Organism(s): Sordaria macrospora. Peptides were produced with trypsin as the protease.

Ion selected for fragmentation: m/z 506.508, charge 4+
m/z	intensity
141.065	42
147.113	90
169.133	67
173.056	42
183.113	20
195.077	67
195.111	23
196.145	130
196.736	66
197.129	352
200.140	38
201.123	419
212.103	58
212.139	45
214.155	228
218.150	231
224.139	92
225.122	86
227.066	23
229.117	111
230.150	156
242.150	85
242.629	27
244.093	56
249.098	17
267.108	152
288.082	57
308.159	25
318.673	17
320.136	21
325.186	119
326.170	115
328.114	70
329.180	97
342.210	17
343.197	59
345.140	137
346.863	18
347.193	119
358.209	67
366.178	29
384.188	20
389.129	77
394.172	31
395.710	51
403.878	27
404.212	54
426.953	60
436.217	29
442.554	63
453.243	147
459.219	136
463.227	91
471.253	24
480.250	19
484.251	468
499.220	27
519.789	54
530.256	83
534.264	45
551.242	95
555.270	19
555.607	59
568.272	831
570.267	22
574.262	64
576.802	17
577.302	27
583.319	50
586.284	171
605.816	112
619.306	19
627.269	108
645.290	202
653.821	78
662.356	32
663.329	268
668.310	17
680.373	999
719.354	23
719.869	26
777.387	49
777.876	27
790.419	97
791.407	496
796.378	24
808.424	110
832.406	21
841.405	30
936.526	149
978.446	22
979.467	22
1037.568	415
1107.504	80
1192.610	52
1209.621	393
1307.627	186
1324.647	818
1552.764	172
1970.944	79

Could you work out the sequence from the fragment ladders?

Precursor m/z 506.508, charge 4+, neutral mass 2022.003 Da.

y ions: C-terminus first, starting mass water plus a proton (19.018):
y1 147.113: +128.095 = K
y2 218.150: +71.037 = A
y3 347.193: +129.043 = E
y4 484.251: +137.058 = H
y5 583.319: +99.068 = V
y6 680.373: +97.054 = P
y7 808.424: +128.051 = Q
y8 936.526: +128.102 = K
y9 1037.568: +101.042 = T
y11 1209.621: +172.053 = a gap that could be D + G
y12 1324.647: +115.026 = D
y14 1552.764: +228.117 = a gap that could be D + L/I, or E + V
From the last y ion to the whole peptide (MH+): 470.25 = residues not identified by this step

Here is the b series, read from the N-terminus and starting from a proton (1.007):
b2 242.150: +241.143 = a gap that could be L/I + Q
b3 343.197: +101.047 = T
b4 471.253: +128.056 = Q
b5 586.284: +115.031 = D

From b 586.284, y 1324.647 and the neutral mass: 113.09 = L/I

Together the steps give [gap 241.143]TQDLD[gap 172.053]TKQPVHEAK, with each open stretch written as its mass. Read L as L or I.

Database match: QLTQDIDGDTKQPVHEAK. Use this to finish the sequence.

241.143: QL, 241.143 by calculation
172.053: GD, 172.048 by calculation
Whole peptide: calculated 2022.002 Da, measured 2022.003.

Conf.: near certain
Identified fragments:
- 680.373: y6
- 568.272: b5-18
- 1324.647: y12
- 791.407: y7-17
- 484.251: y4
- 201.123: y2-17
- 1037.568: y9
- 1209.621: y11
- 197.129: PV internal
- 218.150: y2
- 214.155: a2
- 1307.627: y12-17
- 1552.764: y14
- 586.284: b5
- 230.150: TK internal
- 267.108: HE internal
- 936.526: y8
- 453.243: b4-18
- 345.140: TQD internal
- 347.193: y3
- 325.186: b3-18
- 326.170: b3-17
- 229.117: DI internal
- 808.424: y7
- 790.419: y7-18
- 329.180: y3-18
- 224.139: b2-18
- 463.227: PVHE internal
- 147.113: y1
- 225.122: b2-17
- 242.150: b2
- 653.821: y12-18^2
- 389.129: DGDT internal
- 169.133: PV-28 internal
- 358.209: TKQ internal
- 343.197: b3
- 288.082: DGD internal
- 244.093: QD internal
- 395.710: y7-18^2
- 583.319: y5
- 534.264: PVHEA internal
- 212.139: TK-18 internal
- 173.056: DG internal
- 200.140: y2-18
- 662.356: y6-18
- 366.178: VHE internal
- 242.629: y4^2
- 403.878: y11^3
- 796.378: b7-18
- 471.253: b4
- 195.111: y5^3
- 832.406: y15-17^2
- 249.098: HE-18 internal
- 576.802: y10^2